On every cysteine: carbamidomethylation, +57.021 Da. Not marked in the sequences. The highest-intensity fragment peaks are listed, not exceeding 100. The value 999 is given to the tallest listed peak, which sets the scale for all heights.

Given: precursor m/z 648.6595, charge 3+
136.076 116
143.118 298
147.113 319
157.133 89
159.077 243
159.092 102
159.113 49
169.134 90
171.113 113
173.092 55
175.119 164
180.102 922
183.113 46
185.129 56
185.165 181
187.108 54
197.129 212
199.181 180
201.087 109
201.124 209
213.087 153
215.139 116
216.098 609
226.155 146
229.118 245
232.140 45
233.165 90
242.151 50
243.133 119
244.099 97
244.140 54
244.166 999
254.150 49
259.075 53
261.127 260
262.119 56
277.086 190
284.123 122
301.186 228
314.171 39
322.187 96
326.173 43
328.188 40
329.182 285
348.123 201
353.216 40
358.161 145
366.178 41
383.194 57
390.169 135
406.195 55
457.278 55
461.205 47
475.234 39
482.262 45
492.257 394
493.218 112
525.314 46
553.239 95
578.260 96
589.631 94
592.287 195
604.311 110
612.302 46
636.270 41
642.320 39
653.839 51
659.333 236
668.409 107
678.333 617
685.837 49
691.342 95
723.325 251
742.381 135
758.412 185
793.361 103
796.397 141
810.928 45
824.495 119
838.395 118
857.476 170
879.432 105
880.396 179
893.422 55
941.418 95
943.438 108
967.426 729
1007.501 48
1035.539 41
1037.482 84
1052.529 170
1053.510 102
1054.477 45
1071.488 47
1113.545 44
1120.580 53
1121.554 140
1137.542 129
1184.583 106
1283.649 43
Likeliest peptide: IM(+15.99)EALSVLQM(+15.99)HSDNVPK (0.99)
Monoisotopic mass: 1942.9492 Da
Bonds covered: 13 of 16
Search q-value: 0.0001
From protein: Polyadenylate-binding protein (PANT1444_LOCUS11531, A0A7S0ETD6)
Protein positions: 547-563
Observed mass: 1942.957 Da
Fragment matches: 147.113 is y1; 244.166 is y2; 457.278 is y4; 659.333 is y6; 796.397 is y7; 943.438 is y8; 1071.488 is y9; 1184.583 is y10; 1283.649 is y11; 642.320 is y11++; 685.837 is y12++; 742.381 is y13++; 261.127 is b2; 390.169 is b3; 461.205 is b4; 226.155 is y2-H2O; 879.432 is y8-CH4SO; 1054.477 is y9-NH3; 1120.580 is y10-CH4SO; 653.839 is y12-CH4SO++; 197.129 is b2-CH4SO; 326.173 is b3-CH4SO; 314.171 is int EAL; 348.123 is int M(+15.99)EA

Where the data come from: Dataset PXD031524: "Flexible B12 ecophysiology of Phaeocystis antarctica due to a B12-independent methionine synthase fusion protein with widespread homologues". Sample from Phaeocystis antarctica. Tryptic digests of culture proteins; trap and C18 reverse-phase nano-LC (140 min gradient) on a Q Exactive Orbitrap, data-dependent top-10 MS2, label-free. Proteolytic enzyme: trypsin. Source instrument: Q Exactive.